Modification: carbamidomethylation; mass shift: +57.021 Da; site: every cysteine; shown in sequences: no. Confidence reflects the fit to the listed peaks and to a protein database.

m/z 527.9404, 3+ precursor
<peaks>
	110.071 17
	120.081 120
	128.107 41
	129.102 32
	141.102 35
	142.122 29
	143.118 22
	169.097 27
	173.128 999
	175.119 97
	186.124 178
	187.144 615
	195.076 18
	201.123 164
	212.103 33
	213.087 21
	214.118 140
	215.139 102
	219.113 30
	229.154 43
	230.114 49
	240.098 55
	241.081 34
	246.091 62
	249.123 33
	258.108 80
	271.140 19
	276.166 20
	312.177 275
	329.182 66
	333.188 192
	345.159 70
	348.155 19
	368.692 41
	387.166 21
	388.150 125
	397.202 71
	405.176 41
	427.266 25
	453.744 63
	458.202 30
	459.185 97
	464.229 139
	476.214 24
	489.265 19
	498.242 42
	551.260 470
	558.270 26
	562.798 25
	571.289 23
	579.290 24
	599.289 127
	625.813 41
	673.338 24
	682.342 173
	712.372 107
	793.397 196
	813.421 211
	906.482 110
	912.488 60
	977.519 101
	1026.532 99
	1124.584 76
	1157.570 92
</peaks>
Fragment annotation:
| m/z | ion |
|---|---|
| 175.119 | y1 |
| 276.166 | y2 |
| 333.188 | y3 |
| 464.229 | y4 |
| 551.260 | y5 |
| 793.397 | y6 |
| 397.202 | y6++ |
| 906.482 | y7 |
| 453.744 | y7++ |
| 977.519 | y8 |
| 489.265 | y8++ |
| 1124.584 | y9 |
| 562.798 | y9++ |
| 201.123 | b2 |
| 329.182 | b3 |
| 682.342 | y11-H2O++ |
| 173.128 | a2 |
| 219.113 | FA internal |
| 230.114 | QE-CO internal |
| 240.098 | QE-H2O internal |
| 258.108 | QE internal |
| 348.155 | EFA internal |
| 387.166 | QEF-H2O internal |
| 405.176 | QEF internal |
| 427.266 | ALK[+114.0429] internal |
| 476.214 | QEFA internal |
| 120.081 | Imm-F |
Candidate sequences:
  SIQEFALK[+114.0429]SMGTR - 99%
Modifications: a diglycine remnant of ubiquitin on K8 | Elemental formula: C67H112N20O22S | Monoisotopic mass: 1580.7981 Da | Error: +0.8 ppm | Share of listed intensity explained: 53% | Backbone bonds with an ion: 11 of 12 | Source protein: 60s ribosomal protein l31 (A0A0F7SMD5) | Position in protein: 106-118

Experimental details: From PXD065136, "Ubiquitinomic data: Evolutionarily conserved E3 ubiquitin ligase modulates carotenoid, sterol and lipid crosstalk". Sample organism: Phaffia rhodozyma. The sample: strain: CBS 6938; genotype: wild type; material: cells; time: 12 h culture; extract: K-ε-GG ubiquitin remnant peptide enrichment. Protease used: trypsin. Which instrument and fragmentation? Q Exactive HF-X and HCD.